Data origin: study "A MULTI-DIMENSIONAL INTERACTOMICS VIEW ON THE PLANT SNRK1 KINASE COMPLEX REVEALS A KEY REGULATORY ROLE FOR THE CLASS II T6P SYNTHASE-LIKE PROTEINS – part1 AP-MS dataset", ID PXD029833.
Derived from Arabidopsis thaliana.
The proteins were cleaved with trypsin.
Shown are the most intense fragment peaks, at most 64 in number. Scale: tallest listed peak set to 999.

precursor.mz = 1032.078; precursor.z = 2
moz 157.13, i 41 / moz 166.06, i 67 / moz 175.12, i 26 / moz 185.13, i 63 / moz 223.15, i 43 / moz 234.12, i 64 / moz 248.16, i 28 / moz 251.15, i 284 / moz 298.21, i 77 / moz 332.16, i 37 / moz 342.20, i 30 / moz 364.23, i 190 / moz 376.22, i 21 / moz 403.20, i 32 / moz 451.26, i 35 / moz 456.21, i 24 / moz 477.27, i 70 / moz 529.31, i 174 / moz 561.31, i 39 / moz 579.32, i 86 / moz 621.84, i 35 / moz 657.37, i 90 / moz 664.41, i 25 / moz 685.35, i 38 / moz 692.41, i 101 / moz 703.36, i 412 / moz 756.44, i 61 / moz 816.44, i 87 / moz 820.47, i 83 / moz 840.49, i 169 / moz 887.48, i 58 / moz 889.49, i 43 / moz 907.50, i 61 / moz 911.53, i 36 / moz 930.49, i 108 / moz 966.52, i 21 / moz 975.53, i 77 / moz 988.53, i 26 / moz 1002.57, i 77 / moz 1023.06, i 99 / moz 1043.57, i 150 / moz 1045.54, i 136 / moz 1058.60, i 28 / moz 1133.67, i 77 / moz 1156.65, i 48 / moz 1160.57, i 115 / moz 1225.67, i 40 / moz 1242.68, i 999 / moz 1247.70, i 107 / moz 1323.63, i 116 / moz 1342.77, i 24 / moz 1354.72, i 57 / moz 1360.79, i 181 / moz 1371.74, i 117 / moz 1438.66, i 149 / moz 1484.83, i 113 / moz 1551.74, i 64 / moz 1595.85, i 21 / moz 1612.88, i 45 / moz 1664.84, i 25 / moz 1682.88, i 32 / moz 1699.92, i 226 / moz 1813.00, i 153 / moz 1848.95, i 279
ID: IHISQLQSILNLPETQTK 99%
Formula: C91H155N25O29
Intensity explained: 53%
Bonds covered: 15 of 17
From protein: Alpha,alpha-trehalose-phosphate synthase [UDP-forming] 5 (TPS5, O23617)
Species: Arabidopsis thaliana
Specificity: one end was not made by the enzyme
Stretches of unproven order: P13-E14, T17-K18
Fragment assignments: y2 at 248.16, y3 at 376.22, y4 at 477.27, y6 at 703.36, y7 at 816.44, y8 at 930.49, y9 at 1043.57, y10 at 1156.65, y12 at 1371.74, y13 at 1484.83, y14 at 1612.88, y15 at 1699.92, y16 at 1813.00, y17(2+) at 975.53, b2 at 251.15, b3 at 364.23, b4 at 451.26, b5 at 579.32, b6 at 692.41, b7 at 820.47, b8 at 907.50, b10 at 1133.67, b11 at 1247.70, b12 at 1360.79, y6-H2O at 685.35, y11-H2O at 1225.67, y12-NH3 at 1354.72, y14-NH3 at 1595.85, y15-NH3 at 1682.88, y17-H2O(2+) at 966.52, b5-H2O at 561.31, b8-H2O at 889.49, b9-H2O at 1002.57, a2 at 223.15, a6 at 664.41, prec-H2O(2+) at 1023.06, internal PETQ at 456.21